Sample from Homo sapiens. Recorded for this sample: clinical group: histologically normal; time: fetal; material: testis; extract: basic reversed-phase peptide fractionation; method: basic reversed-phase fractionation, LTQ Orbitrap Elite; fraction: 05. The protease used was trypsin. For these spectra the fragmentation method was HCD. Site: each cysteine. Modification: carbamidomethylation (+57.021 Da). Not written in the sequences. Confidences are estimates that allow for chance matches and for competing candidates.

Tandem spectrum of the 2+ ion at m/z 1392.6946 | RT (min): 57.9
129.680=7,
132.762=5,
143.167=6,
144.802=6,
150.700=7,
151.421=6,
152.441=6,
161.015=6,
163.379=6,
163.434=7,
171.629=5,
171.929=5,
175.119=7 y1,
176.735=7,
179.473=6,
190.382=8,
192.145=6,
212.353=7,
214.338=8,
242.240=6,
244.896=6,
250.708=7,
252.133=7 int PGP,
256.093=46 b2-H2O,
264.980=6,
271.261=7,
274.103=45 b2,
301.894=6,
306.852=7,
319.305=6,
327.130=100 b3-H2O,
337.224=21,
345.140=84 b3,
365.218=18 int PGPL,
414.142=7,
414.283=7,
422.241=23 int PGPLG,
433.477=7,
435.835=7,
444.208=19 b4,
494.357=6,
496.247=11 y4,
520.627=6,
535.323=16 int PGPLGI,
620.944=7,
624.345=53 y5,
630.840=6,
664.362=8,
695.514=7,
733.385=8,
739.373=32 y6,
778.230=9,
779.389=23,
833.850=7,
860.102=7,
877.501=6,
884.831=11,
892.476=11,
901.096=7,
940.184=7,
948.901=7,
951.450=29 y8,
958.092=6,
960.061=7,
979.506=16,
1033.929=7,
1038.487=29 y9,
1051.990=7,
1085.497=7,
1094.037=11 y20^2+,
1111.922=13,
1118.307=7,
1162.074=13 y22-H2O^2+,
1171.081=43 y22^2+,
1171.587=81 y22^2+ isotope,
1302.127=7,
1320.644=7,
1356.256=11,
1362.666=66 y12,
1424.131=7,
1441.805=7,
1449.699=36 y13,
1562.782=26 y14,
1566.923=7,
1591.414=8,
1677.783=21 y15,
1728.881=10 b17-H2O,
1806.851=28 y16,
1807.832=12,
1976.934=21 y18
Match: (+43.01)-ETAVPGPLGIEDISPNLSPDDKSFSR
Reliability: 99%
PTMs: carbamylation on the N-terminus
Theoretical neutral mass: 2783.3614 Da
Matched intensity: 64%
Backbone bonds with an ion: 16 of 25
Taxon: Homo sapiens